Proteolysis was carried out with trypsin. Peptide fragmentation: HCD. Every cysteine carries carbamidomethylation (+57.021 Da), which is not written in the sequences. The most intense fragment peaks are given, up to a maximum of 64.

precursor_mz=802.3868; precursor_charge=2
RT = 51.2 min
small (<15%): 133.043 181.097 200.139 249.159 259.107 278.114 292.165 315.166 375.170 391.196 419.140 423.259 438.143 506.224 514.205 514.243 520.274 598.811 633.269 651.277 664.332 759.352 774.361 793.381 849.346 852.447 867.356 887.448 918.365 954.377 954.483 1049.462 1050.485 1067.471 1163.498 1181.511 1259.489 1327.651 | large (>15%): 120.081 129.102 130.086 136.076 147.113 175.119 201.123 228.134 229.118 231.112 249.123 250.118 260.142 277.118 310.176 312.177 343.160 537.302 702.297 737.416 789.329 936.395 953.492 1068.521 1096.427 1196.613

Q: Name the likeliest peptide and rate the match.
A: EFMKDTDSINLYK (0.99)

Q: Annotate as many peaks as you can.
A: {"147.113": "y1+", "310.176": "y2+", "423.259": "y3+", "537.302": "y4+", "737.416": "y6+", "852.447": "y7+", "953.492": "y8+", "1068.521": "y9+", "1196.613": "y10+", "598.811": "y10++", "1327.651": "y11+", "664.332": "y11++", "277.118": "b2+", "651.277": "b5+", "867.356": "b7+", "954.377": "b8+", "1067.471": "b9+", "1181.511": "b10+", "129.102": "y1-H2O+", "130.086": "y1-NH3+", "292.165": "y2-H2O+", "520.274": "y4-NH3+", "259.107": "b2-H2O+", "633.269": "b5-H2O+", "849.346": "b7-H2O+", "1049.462": "b9-H2O+", "1163.498": "b10-H2O+", "249.123": "a2+", "793.381": "parent-H2O++", "200.139": "internal IN-CO", "201.123": "internal SI", "228.134": "internal IN", "260.142": "internal MK", "315.166": "internal SIN", "375.170": "internal MKD", "391.196": "internal NLY", "419.140": "internal DTDS", "120.081": "F immonium", "136.076": "Y immonium"}